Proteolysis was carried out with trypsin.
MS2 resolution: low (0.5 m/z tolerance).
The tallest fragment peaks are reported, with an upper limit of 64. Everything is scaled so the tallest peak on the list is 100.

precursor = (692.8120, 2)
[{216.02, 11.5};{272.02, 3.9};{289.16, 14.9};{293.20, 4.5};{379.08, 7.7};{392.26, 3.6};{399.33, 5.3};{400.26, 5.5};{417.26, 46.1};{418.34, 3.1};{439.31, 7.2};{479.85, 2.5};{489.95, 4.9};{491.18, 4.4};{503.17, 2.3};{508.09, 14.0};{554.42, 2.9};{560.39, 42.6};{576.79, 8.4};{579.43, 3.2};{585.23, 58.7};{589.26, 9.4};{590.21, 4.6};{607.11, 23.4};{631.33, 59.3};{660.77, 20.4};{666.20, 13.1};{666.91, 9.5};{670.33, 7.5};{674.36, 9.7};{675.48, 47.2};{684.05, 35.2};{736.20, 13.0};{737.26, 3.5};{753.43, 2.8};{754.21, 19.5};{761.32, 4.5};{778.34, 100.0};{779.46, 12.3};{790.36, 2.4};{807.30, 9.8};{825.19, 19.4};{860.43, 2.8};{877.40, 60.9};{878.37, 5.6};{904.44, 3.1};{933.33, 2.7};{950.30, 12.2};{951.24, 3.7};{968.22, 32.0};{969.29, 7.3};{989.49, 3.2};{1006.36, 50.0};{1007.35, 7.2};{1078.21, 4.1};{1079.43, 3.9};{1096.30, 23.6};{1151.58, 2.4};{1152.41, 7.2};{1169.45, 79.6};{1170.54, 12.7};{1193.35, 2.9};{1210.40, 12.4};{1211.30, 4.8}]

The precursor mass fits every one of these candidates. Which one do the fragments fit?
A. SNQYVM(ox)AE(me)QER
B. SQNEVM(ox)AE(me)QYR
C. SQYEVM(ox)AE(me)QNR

C, i.e. SQYEVM(ox)AE(me)QNR. Matched b and y ions per candidate: 1 for A, 4 for B and 19 for C.

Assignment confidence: 0.90
Peak annotations:
289.16: y2
417.26: y3
560.39: y4
631.33: y5
778.34: y6
877.40: y7
439.31: y7 2+
1006.36: y8
1169.45: y9
585.23: y9 2+
216.02: b2
379.08: b3
508.09: b4
607.11: b5
754.21: b6
825.19: b7
968.22: b8
1096.30: b9
1210.40: b10
272.02: y2-NH3
400.26: y3-NH3
761.32: y6-NH3
860.43: y7-NH3
989.49: y8-NH3
1151.58: y9-H2O
1152.41: y9-NH3
589.26: b5-H2O
736.20: b6-H2O
807.30: b7-H2O
950.30: b8-H2O
1193.35: b10-NH3
684.05: precursor-H2O 2+
418.34: y3 iso1
779.46: y6 iso1
878.37: y7 iso1
969.29: b8 iso1
1007.35: y8 iso1
1170.54: y9 iso1
1211.30: b10 iso1